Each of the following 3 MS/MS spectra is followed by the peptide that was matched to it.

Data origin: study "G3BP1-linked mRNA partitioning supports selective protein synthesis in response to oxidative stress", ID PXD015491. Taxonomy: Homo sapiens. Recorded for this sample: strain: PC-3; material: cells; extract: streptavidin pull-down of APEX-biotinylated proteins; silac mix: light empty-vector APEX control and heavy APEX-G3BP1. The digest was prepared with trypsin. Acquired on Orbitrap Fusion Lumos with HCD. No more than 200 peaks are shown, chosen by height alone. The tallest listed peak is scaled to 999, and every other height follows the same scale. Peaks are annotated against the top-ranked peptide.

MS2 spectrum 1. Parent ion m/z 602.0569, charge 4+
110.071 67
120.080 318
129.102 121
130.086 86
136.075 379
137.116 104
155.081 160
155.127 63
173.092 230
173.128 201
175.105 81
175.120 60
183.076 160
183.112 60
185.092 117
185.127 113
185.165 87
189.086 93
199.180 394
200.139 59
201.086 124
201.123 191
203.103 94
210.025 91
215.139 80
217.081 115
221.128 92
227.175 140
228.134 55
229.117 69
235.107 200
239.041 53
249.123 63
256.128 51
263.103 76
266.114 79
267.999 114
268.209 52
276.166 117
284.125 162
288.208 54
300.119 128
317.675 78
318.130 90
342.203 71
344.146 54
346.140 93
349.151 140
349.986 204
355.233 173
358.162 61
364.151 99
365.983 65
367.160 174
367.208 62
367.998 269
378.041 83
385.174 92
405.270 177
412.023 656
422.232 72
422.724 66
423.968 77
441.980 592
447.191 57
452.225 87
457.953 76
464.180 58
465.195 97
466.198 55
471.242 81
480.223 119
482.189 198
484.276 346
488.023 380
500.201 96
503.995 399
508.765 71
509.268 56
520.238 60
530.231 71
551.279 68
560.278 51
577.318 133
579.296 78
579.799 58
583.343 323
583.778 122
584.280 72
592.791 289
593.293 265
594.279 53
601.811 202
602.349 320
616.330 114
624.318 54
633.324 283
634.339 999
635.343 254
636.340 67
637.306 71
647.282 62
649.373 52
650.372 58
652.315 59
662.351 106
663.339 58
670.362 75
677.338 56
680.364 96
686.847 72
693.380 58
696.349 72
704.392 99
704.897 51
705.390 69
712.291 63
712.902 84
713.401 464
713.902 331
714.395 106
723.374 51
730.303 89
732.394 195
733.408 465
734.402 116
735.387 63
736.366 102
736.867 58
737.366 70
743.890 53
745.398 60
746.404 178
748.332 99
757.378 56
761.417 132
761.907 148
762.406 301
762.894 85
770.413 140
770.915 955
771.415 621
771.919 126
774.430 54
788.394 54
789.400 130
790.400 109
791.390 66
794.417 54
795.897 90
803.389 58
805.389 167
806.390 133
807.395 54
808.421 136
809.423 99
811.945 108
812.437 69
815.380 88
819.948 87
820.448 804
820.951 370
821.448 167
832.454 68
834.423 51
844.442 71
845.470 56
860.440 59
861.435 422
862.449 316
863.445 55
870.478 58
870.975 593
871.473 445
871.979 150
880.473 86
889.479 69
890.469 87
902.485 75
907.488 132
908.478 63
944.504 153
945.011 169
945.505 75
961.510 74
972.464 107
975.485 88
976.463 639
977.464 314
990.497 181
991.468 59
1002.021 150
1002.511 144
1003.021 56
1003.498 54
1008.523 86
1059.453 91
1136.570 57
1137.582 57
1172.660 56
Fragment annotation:
155.127  y1 +K[+8.0142]
268.209  y2 +I
405.270  y3 +H
577.318  y5 +GD
634.339  y6 +G
317.675  y6(2+)
733.408  y7 +V
367.208  y7(2+)
1172.660  y11
713.401  y13(2+) +SR[+10.0083]
770.915  y14(2+) +D
820.448  y15(2+) +V
870.975  y16(2+) +T
944.504  y17(2+) +F
1002.021  y18(2+) +D
201.086  b2 +EA
137.116  y1-18
616.330  y6-18
844.442  y8-17
422.232  y8-18(2+)
422.724  y8-17(2+)
704.392  y13-18(2+)
761.907  y14-18(2+)
762.406  y14-17(2+)
183.076  b2-18
284.125  b3-18
385.174  b4-18
500.201  b5-18
173.092  a2
300.119  TTD-18 internal
318.130  TTD internal
346.140  TDF-18 internal
364.151  TDF internal
465.195  TTDF internal
110.071  imm. H
120.080  imm. F
466.198  TTDF internal+i
635.343  y6+i
704.897  y13-18(2+)+i
713.902  y13(2+)+i
771.415  y14(2+)+i
771.919  y14(2+)+2i
820.951  y15(2+)+i
821.448  y15(2+)+2i
871.473  y16(2+)+i
871.979  y16(2+)+2i
945.011  y17(2+)+i
945.505  y17(2+)+2i
Assignment: EATTDFTVDSR[+10.0083]PLTQVGGDHIK[+8.0142] - 0.99
Modifications: a heavy SILAC label on R11 and a heavy SILAC label on K22
Calculated monoisotopic mass: 2404.1989 Da

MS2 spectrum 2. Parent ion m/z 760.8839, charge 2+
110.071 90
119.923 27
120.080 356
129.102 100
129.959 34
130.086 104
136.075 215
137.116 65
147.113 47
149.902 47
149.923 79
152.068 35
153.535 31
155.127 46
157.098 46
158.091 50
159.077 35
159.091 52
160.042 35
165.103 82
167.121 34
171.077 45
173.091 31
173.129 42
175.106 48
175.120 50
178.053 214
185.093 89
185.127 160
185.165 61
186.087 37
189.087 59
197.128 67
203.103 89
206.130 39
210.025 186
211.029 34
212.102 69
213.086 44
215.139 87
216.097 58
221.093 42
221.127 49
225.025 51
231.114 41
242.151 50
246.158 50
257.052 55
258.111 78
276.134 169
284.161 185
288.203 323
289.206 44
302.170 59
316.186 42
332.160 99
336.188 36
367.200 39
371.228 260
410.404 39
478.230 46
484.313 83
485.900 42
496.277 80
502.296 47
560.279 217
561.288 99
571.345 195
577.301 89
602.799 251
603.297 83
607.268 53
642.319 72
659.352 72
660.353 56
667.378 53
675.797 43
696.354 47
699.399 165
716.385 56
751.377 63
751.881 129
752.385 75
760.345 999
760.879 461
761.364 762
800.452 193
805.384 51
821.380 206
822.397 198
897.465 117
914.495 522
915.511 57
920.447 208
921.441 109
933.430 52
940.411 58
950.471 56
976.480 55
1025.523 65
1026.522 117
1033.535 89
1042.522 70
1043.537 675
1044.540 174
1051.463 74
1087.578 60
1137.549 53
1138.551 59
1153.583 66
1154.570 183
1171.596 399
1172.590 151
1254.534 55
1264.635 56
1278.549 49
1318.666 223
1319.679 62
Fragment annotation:
185.127  y1 +R[+10.0083]
371.228  y3 +SV
484.313  y4 +I
571.345  y5 +S
699.399  y6 +Q
800.452  y7 +T
914.495  y8 +N
1043.537  y9 +E
1171.596  y10 +Q
1318.666  y11 +F
203.103  b2 +TT
478.230  b4 +FQ
607.268  b5 +E
897.465  y8-17
1025.523  y9-18
1153.583  y10-18
1154.570  y10-17
577.301  y10-18(2+)
185.093  b2-18
332.160  b3-18
175.106  a2
751.881  precursor-18(2+)
760.879  precursor(2+)
216.097  NT internal
258.111  QE internal
276.134  FQ internal
120.080  imm. F
752.385  precursor-18(2+)+i
1044.540  y9+i
1172.590  y10+i
1319.679  y11+i
Assignment: TTFQENTQSISVR[+10.0083] - 0.99
Modifications: a heavy SILAC label on R13
Calculated monoisotopic mass: 1519.7506 Da

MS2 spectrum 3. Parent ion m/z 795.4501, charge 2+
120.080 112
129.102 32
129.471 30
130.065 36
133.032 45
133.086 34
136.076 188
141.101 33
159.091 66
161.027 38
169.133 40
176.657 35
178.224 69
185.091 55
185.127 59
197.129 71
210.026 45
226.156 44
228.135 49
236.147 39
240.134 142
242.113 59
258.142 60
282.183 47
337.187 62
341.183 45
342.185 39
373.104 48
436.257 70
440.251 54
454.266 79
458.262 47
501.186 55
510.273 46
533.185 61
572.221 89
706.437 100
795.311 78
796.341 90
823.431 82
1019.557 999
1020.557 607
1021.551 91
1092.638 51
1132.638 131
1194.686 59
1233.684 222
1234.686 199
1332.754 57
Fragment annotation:
185.127  y1 +R[+10.0083]
823.431  y6
1019.557  y8 +PV
510.273  y8(2+)
1132.638  y9 +L
1233.684  y10 +T
1332.754  y11 +V
258.142  b3 +ASV
458.262  b5 +VT
240.134  b3-18
440.251  b5-18
169.133  PV-28 internal
197.129  PV internal
228.135  LN internal
120.080  imm. F
136.076  imm. Y
1020.557  y8+i
1234.686  y10+i
Assignment: ASVVTLPVYLNFTR[+10.0083] - 0.90
Modifications: a heavy SILAC label on R14
Calculated monoisotopic mass: 1588.8852 Da